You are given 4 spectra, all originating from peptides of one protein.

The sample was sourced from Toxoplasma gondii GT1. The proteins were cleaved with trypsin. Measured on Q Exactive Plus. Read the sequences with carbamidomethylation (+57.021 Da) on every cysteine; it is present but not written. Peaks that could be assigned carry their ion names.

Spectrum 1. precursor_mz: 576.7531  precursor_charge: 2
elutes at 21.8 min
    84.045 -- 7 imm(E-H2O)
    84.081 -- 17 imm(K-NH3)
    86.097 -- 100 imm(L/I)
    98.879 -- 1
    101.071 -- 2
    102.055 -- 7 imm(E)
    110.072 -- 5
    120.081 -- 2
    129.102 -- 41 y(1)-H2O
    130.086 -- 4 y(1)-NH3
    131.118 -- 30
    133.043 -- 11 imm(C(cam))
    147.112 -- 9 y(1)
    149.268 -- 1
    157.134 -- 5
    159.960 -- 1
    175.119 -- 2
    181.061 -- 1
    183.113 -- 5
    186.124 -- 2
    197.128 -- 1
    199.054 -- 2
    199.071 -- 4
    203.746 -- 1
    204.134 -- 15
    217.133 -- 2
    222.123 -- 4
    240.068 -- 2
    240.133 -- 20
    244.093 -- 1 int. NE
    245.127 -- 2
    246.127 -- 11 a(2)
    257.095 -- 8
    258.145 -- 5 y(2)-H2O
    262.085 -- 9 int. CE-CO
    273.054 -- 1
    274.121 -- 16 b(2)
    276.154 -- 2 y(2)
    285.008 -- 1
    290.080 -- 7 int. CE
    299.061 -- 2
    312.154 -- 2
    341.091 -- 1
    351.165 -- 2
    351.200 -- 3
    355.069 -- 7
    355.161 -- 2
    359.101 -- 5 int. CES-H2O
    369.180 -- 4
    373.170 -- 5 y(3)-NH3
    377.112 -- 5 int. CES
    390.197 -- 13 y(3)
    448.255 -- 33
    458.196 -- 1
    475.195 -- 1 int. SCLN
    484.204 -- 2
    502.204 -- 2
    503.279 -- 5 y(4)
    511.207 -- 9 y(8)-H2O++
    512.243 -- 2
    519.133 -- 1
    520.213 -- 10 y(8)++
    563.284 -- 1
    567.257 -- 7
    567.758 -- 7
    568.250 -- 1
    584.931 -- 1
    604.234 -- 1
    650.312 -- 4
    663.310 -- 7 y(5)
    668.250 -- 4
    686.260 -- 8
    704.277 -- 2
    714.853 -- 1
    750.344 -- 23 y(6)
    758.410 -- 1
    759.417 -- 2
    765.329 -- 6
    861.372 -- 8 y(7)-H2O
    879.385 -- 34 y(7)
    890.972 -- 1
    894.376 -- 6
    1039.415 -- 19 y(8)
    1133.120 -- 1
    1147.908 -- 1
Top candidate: ICESCLNEK - 99%
Likely also present: EKEDSDPFGK (2+, m/z 576.26): y(2) 204.134, y(3) 351.200, y(4) 448.255, y(5) 563.284, y(6) 650.312, y(8) 894.376

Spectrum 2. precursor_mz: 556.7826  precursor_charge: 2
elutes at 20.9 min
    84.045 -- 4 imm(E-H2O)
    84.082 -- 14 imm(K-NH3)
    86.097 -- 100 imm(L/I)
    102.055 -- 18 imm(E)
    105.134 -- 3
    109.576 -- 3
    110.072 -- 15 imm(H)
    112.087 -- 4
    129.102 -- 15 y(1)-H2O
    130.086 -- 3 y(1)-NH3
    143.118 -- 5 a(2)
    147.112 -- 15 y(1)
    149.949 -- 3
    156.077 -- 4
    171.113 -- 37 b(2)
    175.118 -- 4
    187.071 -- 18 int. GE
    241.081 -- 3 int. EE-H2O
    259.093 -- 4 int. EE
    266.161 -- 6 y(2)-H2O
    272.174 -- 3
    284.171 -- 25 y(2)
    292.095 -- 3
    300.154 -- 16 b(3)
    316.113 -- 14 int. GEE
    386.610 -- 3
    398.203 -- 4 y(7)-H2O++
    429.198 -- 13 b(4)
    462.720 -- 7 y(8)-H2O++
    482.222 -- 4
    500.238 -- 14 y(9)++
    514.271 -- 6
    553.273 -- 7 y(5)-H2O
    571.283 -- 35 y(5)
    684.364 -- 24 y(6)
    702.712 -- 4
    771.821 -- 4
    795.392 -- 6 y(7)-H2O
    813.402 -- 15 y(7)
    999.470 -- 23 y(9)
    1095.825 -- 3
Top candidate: LGEELGTEHK - 99%

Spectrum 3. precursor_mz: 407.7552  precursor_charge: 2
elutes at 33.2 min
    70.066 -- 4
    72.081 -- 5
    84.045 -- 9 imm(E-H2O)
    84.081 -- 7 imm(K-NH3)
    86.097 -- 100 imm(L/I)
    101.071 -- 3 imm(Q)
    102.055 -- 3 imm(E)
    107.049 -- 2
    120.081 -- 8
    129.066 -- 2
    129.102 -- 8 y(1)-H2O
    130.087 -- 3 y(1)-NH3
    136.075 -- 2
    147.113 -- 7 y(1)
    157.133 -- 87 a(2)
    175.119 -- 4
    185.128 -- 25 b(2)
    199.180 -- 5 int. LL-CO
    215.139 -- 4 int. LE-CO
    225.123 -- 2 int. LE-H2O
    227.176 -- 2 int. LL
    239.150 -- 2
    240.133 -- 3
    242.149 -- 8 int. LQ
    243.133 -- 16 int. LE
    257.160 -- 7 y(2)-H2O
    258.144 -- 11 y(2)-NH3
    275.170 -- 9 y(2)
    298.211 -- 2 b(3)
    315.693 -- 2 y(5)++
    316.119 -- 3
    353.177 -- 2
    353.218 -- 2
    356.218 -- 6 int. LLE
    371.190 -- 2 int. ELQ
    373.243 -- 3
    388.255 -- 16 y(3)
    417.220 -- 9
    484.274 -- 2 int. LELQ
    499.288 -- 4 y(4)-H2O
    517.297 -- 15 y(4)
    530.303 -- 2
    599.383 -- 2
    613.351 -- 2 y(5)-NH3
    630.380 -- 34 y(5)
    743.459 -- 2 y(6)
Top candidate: ALLELQK - 99%

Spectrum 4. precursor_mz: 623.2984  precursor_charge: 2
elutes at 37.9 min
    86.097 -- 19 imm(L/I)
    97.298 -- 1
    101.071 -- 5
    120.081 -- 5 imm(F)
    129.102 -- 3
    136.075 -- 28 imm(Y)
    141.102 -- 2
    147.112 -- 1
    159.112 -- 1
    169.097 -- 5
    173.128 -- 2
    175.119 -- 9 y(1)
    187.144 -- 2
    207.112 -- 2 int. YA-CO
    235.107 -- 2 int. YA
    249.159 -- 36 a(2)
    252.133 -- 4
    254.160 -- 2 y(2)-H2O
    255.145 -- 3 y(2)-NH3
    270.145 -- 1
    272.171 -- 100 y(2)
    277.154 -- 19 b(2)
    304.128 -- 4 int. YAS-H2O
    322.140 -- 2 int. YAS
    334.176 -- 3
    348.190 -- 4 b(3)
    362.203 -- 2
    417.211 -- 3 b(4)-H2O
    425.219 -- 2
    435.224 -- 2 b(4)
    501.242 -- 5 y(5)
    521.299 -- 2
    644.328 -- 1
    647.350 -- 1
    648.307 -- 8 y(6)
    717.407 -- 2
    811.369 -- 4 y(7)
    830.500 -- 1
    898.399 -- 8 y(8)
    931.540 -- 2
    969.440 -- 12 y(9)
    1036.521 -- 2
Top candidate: LYASYFGGDPR - 99%

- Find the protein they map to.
  Alanine--tRNA ligase (TGGT1_219540, S7WHV1).

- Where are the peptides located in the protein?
  LYASYFGGDPR (395-405), ICESCLNEK (922-930), ALLELQK (1140-1146), LGEELGTEHK (1159-1168).

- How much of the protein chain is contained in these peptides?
  Coverage: 37 of 1280 residues, 3%.